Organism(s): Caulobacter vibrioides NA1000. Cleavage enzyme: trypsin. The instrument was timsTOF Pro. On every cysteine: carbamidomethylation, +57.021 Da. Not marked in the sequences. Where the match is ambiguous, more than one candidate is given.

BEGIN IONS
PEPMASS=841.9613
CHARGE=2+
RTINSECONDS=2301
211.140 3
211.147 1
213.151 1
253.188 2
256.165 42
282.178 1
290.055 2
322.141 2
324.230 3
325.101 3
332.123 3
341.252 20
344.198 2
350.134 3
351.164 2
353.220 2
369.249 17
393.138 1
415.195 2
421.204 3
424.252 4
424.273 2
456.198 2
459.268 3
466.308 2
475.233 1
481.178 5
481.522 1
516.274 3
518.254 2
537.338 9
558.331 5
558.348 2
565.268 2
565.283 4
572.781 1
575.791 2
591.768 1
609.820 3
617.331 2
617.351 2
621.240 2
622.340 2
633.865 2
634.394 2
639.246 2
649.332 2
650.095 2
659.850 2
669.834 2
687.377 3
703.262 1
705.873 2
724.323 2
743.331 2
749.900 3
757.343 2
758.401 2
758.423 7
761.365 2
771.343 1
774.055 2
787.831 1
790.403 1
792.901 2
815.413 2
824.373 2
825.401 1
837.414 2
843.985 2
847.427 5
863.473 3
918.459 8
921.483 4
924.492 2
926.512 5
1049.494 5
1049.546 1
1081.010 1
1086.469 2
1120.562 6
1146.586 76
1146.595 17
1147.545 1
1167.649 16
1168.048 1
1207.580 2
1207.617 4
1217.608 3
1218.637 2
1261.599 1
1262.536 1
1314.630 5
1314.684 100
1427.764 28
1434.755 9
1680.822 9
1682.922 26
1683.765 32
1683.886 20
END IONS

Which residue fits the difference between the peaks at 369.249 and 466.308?
The observed gap, 97.059, agrees with the residue mass of proline (P), 97.053.

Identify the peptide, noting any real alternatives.
ALALPAPQYAEVNGIR - 0.99

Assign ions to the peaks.
y4 at 459.268 | y5 at 558.331 | y6 at 687.377 | y7 at 758.423 | y8 at 921.483 | y9 at 1049.546 | y10 at 1146.586 | y11 at 1217.608 | y12 at 1314.684 | y13 at 1427.764 | y14(2+) at 749.900 | b3 at 256.165 | b4 at 369.249 | b5 at 466.308 | b6 at 537.338 | b7 at 634.394 | y9-H2O(2+) at 516.274 | y10-NH3(2+) at 565.283 | y12-NH3(2+) at 649.332 | y13-NH3(2+) at 705.873 | b12-NH3 at 1207.617 | a4 at 341.252 | precursor at 1682.922 | internal-ALPA at 353.220

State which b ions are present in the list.
b3, b4, b5, b6 and b7.